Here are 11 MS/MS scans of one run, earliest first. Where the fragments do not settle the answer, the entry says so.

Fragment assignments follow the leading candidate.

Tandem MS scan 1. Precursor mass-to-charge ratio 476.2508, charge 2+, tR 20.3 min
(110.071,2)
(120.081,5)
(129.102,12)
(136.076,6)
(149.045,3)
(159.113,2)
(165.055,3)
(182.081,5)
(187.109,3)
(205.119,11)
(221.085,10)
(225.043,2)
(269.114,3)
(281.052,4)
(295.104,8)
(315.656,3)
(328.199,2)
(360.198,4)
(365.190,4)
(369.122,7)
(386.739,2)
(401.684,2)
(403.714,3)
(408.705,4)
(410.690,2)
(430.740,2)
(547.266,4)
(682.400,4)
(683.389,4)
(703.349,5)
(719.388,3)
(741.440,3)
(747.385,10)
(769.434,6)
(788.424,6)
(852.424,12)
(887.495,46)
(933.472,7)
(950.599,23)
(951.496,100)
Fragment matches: no assignments
Peptide: no peptide assigned
Observed mass: 950.487 Da

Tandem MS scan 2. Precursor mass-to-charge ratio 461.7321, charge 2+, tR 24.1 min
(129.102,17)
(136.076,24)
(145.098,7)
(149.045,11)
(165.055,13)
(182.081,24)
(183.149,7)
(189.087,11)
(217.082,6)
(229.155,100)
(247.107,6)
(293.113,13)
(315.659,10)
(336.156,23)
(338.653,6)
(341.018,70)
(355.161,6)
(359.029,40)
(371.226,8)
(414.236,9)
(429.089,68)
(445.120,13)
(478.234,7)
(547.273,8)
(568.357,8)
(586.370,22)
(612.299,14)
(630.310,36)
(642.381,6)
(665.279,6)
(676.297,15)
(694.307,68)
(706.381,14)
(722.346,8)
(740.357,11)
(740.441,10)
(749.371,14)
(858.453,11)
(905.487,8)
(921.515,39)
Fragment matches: no assignments
Peptide: unidentified
Observed mass: 921.450 Da

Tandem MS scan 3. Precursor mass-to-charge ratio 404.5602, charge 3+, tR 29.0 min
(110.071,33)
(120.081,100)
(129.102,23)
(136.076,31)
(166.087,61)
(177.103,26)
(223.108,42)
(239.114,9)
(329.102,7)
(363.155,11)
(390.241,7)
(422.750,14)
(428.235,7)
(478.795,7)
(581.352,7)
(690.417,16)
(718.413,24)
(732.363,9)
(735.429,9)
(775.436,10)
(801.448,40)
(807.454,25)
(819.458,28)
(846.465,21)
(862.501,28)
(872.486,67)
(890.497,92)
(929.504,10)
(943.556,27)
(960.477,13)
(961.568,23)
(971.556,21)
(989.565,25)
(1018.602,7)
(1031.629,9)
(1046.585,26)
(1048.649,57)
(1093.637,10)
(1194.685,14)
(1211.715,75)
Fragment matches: 166.087 (y1 +F) | 223.108 (y2 +G) | 581.352 (b5) | 718.413 (b6 +H) | 819.458 (b7 +T) | 890.497 (b8 +A) | 989.565 (b9 +V) | 1046.585 (b10 +G) | 801.448 (b7-H2O) | 872.486 (b8-H2O) | 971.556 (b9-H2O) | 690.417 (a6) | 862.501 (a8) | 961.568 (a9) | 239.114 (internal HT) | 110.071 (H immonium) | 120.081 (F immonium)
Peptide: RKAPQHTAVGF [strong]
Error: +1.4 ppm; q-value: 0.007; Observed mass: 1210.659 Da; Order taken from the database: R1-Q5

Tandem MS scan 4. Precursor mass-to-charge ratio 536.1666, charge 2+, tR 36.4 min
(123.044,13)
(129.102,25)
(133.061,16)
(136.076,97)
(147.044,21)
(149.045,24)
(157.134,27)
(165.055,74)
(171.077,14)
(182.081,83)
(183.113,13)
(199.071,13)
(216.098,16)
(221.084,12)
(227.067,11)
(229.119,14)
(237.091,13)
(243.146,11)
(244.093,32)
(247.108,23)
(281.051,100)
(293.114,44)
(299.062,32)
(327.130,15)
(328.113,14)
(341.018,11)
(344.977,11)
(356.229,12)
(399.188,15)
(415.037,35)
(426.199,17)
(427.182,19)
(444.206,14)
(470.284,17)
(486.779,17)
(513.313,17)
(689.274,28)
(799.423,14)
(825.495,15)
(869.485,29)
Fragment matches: no assignments
Peptide: no reliable match
Observed mass: 1070.319 Da

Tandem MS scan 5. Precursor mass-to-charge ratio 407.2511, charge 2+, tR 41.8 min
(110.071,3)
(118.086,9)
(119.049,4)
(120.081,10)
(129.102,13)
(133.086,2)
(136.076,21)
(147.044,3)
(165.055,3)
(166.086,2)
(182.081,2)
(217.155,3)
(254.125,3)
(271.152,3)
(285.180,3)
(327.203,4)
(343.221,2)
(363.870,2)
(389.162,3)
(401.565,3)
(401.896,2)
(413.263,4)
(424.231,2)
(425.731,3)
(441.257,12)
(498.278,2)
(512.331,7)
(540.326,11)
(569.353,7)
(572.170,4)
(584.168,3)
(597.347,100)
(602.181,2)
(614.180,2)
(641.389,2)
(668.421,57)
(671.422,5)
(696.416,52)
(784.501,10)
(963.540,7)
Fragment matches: 118.086 (y1 +V) | 217.155 (y2 +V) | 271.152 (b2 +NR) | 441.257 (b4 +AV) | 540.326 (b5 +V) | 597.347 (b6 +G) | 696.416 (b7 +V) | 254.125 (b2-NH3) | 424.231 (b4-NH3) | 413.263 (a4) | 512.331 (a5) | 569.353 (a6) | 668.421 (a7) | 327.203 (internal AVVG)
Peptide: NRAVVGVV [strong]
Error: +1.0 ppm; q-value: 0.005; Observed mass: 812.488 Da; Order taken from the database: N1-R2, A3-V4

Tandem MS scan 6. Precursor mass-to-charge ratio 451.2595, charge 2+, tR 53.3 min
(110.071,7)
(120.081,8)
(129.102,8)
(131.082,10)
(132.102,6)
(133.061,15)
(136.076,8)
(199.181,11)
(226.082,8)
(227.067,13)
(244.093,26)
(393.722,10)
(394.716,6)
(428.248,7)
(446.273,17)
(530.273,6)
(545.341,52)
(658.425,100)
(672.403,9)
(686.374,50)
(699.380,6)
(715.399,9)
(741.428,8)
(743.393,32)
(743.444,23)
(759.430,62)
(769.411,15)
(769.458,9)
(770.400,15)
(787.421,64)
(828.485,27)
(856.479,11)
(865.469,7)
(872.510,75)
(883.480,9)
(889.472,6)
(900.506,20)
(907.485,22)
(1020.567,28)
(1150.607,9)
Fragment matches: 132.102 (y1 +L) | 446.273 (y4 +RSA) | 545.341 (y5 +V) | 658.425 (y6 +L) | 244.093 (b2 +DQ) | 699.380 (b6) | 769.458 (y7-NH3) | 226.082 (b2-H2O) | 227.067 (b2-NH3)
Peptide: DQLVRSAL [strong]
Error: +1.7 ppm; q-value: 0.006; Observed mass: 900.504 Da; Order taken from the database: D1-Q2, R5-S6

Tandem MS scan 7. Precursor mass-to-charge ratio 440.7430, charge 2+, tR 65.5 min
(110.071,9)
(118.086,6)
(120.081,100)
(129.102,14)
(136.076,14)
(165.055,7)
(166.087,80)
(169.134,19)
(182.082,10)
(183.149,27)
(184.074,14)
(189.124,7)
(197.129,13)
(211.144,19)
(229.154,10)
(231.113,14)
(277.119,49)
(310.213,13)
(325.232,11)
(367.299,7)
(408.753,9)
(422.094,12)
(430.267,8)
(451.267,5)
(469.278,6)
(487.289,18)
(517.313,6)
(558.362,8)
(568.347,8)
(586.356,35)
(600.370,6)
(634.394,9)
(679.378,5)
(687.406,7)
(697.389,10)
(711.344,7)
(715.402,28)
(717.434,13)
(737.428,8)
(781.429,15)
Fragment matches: no assignments
Peptide: none found
Observed mass: 879.471 Da

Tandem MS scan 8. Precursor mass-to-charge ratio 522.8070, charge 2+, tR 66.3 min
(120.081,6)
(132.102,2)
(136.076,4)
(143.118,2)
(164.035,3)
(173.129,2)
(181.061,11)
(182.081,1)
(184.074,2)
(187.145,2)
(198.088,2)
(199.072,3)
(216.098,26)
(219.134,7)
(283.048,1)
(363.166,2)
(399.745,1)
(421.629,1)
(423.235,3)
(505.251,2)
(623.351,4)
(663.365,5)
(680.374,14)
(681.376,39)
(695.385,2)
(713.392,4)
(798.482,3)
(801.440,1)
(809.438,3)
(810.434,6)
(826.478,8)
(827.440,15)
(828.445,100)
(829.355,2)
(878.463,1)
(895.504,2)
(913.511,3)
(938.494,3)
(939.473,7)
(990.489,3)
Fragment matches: 132.102 (y1 +L) | 219.134 (y2 +S) | 713.392 (b6) | 826.478 (b7 +I) | 913.511 (b8 +S) | 695.385 (b6-H2O) | 895.504 (b8-H2O) | 798.482 (a7)
Peptide: VQRVETISL [moderate]
Observed mass: 1043.599 Da
Another precursor seems to contribute: SQFGTVTRF, 2+, precursor 521.77. Ions: 216.098 (b2) | 363.166 (b3) | 423.235 (y3) | 623.351 (y5) | 680.374 (y6) | 827.440 (y7)

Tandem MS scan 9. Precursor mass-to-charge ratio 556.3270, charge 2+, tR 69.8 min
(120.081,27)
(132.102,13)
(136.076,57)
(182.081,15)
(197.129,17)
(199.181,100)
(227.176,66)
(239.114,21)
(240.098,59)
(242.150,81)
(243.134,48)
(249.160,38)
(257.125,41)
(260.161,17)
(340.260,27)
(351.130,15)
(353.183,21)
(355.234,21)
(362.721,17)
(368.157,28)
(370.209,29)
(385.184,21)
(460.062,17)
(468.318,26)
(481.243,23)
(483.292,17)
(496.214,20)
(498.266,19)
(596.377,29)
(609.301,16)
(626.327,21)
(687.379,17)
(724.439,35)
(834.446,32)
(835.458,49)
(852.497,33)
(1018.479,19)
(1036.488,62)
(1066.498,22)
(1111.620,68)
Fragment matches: no assignments
Peptide: unknown
Observed mass: 1110.639 Da

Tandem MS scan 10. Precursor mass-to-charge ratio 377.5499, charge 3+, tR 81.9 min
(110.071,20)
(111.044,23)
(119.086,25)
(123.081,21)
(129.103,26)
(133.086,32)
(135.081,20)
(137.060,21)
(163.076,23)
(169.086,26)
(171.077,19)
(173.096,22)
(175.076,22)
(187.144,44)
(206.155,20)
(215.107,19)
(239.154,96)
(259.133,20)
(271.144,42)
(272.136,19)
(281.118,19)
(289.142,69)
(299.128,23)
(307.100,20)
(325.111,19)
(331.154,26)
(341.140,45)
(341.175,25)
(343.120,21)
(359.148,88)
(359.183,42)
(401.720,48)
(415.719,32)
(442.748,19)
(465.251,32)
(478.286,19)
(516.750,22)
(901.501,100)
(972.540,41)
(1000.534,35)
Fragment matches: no assignments
Peptide: no reliable match
Observed mass: 1129.628 Da

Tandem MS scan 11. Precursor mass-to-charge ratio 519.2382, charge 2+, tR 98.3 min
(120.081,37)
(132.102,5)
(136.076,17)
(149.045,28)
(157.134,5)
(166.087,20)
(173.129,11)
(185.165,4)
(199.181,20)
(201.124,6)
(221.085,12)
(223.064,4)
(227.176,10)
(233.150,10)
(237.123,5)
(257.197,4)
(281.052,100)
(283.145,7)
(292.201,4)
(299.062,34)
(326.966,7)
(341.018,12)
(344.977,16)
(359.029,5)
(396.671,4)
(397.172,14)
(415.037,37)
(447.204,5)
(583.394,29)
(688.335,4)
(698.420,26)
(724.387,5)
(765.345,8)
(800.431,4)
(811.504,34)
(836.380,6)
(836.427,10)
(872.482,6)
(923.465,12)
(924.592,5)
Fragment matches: no assignments
Peptide: none found
Observed mass: 1036.462 Da

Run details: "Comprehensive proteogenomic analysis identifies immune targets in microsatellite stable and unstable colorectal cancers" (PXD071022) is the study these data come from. Sample source (organism): Homo sapiens. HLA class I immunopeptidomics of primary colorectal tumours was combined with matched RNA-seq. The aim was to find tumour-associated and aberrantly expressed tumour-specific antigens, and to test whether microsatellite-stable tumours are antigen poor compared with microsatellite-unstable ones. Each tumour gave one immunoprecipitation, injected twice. Sample conditions: material: primary tumor tissue (colon); clinical group: colorectal adenocarcinoma; extract: HLA class I peptides (W6/32 immunoprecipitation). Which protease was used? None; the peptides were measured undigested. Run on Orbitrap Ascend.